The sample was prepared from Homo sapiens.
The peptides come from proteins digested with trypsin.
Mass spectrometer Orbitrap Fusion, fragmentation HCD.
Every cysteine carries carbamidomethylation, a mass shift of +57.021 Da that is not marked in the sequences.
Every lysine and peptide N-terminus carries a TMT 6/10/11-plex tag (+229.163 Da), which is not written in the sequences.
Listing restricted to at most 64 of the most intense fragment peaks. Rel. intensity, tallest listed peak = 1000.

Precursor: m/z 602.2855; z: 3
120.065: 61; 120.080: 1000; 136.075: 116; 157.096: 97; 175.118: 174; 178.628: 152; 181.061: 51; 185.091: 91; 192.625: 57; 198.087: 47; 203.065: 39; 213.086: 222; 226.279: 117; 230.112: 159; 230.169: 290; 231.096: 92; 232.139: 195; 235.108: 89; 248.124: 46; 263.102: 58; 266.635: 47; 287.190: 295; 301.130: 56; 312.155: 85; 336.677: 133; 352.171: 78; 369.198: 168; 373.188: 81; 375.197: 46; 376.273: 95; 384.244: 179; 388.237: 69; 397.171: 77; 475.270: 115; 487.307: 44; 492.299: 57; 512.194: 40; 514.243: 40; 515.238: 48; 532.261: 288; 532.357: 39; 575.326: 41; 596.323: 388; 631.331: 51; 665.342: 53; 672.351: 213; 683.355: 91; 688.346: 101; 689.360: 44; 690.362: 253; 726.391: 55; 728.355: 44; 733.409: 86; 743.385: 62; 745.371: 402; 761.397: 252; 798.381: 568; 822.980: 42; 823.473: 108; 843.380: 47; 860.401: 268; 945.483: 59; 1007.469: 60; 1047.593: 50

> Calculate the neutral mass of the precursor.
That works out to 1803.835 Da: (m/z − 1.00728) × 3.

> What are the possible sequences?
GPPDSDFDGGVYHGR
Probability: 99%

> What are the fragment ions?
  175.12 y1 +R
  232.14 y2 +G
  369.20 y3 +H
  532.26 y4 +Y
  266.64 y4^2
  631.33 y5 +V
  688.35 y6 +G
  745.37 y7 +G
  373.19 y7^2
  860.40 y8 +D
  1007.47 y9 +F
  287.19 b1 +G
  384.24 b2 +P
  596.32 b4 +PD
  683.36 b5 +S
  798.38 b6 +D
  352.17 y3-NH3
  515.24 y4-NH3
  843.38 y8-NH3
  665.34 b5-H2O
  157.10 internal GV
  185.09 internal PD-CO
  203.07 internal DS
  213.09 internal PD
  235.11 internal DF-CO
  263.10 internal DF
  301.13 internal YH
  397.17 internal PPDS
  512.19 internal PPDSD
  120.08 immonium F
  136.08 immonium Y
  230.17 whole tag

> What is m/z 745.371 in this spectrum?
You are looking at y7 at m/z 745.371, which corresponds to the last 7 residues (GGVYHGR), charge 1+.